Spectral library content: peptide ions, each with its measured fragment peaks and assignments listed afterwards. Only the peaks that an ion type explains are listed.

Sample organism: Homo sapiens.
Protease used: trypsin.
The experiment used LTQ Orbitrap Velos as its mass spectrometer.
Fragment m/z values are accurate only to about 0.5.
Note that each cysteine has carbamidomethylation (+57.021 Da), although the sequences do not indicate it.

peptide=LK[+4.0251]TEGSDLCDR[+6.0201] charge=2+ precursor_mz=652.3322
```text
246.15  0.10 b(2)
329.18  0.04 b(3)-H2O
347.21  0.04 b(3)
448.18  0.11 a(4)
569.23  0.18 y(4)
595.84  0.24 y(10)++
643.33  1.00 parent-H2O++
684.22  0.05 y(5)
735.31  0.10 b(7)
771.23  0.07 y(6)
828.24  0.34 y(7)
829.26  0.07 y(7) iso1
957.28  0.25 y(8)
958.31  0.06 y(8) iso1
1040.28  0.20 y(9)-H2O
1058.31  0.83 y(9)
1059.30  0.21 y(9) iso1
1123.38  0.06 b(10)
1124.35  0.03 b(10) iso1
```
Probability correct: 99%